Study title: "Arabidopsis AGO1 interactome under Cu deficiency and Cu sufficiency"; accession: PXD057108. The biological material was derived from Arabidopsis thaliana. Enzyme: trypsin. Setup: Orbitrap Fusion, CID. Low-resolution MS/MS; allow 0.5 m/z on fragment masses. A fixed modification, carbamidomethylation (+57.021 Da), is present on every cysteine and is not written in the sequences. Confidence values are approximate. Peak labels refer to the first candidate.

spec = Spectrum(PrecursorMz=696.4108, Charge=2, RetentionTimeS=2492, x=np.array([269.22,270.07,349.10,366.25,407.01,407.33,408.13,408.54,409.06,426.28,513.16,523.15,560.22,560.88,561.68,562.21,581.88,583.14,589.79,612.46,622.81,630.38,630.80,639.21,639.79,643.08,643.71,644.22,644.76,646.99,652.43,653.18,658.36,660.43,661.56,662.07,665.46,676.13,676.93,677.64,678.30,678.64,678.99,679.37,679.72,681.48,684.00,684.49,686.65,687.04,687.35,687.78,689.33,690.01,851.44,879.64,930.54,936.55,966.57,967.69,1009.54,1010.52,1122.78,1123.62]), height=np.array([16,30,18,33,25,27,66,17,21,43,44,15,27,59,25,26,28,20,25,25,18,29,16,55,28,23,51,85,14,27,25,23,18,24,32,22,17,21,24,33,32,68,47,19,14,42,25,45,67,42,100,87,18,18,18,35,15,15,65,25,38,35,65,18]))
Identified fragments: b_2 (270.07); b_3-NH3 (366.25); y_4 (426.28); y_5 (513.16); y_6 (612.46); b_6 (681.48); precursor-H2O++ (687.35); b_8 (879.64); b_9 (966.57); b_9 iso1 (967.69); y_10 (1009.54); y_11 (1122.78); y_11 iso1 (1123.62)
Possible identities: {"IRLPSNVVSPPGR": "almost certain, 99%"}
Precursor error: +1.8 ppm
Share of listed intensity explained: 27%
Bonds covered: 6 of 12
Neutral mass: 1390.807 Da
Residues whose order the peaks leave open: I1-R2, P4-N6, P10-R13